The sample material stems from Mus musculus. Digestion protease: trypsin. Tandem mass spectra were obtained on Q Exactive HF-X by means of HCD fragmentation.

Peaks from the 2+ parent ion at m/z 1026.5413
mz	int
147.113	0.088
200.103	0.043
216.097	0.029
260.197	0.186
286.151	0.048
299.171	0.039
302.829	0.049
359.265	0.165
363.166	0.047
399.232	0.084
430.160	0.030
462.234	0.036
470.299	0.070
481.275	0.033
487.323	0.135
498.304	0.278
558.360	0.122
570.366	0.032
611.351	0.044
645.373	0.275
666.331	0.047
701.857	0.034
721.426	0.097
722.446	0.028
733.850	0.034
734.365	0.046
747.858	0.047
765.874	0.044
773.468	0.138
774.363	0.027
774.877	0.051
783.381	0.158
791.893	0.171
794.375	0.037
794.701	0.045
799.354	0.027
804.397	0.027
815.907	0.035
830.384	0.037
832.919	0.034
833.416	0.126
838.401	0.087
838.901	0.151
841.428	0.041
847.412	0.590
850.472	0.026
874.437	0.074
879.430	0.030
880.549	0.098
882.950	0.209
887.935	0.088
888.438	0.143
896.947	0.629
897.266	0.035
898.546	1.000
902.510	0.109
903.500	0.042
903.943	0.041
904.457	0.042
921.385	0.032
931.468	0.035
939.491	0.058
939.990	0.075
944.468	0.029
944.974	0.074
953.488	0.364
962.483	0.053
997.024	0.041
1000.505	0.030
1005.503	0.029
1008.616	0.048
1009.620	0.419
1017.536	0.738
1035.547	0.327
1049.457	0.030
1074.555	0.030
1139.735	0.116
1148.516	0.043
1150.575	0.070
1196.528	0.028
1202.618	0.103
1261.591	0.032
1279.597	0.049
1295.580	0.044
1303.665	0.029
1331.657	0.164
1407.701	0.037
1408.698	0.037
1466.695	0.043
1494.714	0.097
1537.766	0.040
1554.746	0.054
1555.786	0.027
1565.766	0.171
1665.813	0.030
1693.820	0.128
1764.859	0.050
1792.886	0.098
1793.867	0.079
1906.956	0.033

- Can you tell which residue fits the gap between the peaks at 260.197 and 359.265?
  They sit 99.068 apart, and that matches valine (V) (residue mass 99.068).

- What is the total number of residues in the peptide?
  17 residues.

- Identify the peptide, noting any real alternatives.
  RELVFKEDGQEYAQVIK
Conf.: confident, 99%

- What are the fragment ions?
  b_8 1017.536; b_15²⁺ 896.947; b_14²⁺ 847.412; b_16²⁺ 953.488; y_9 1035.547; b_4 498.304; b_5 645.373; y_2 260.197; b_13 1565.766; y_3 359.265; b_11 1331.657; b_13²⁺ 783.381; b_14-NH3²⁺ 838.901; b_15-NH3²⁺ 888.438; b_6 773.468; y_4 487.323; b_14 1693.820; y_5 558.360; b_7 902.510; b_10 1202.618; b_15 1792.886; b_12 1494.714; y_6 721.426; y_1 147.113; b_15-H2O²⁺ 887.935; b_14-H2O²⁺ 838.401; b_3 399.232; y_16-H2O²⁺+i 939.990; b_16-NH3²⁺ 944.974; y_10 1150.575; y_4-NH3 470.299; y_16-H2O²⁺ 939.491; b_13-NH3²⁺ 774.877; b_2 286.151; b_11²⁺ 666.331; b_12²⁺ 747.858; int YAQ 363.166; int AQ 200.103; y_13-NH3 1537.766; int AQV 299.171; y_12+i 1408.698; y_12 1407.701; int YAQV 462.234; b_4-NH3 481.275; b_9 1074.555; a_14 1665.813; b_8-NH3 1000.505; int EDGQ 430.160; a_11 1303.665; y_7 850.472

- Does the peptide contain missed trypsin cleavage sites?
  Cleavage did not occur after R1 and K6; the total is 2.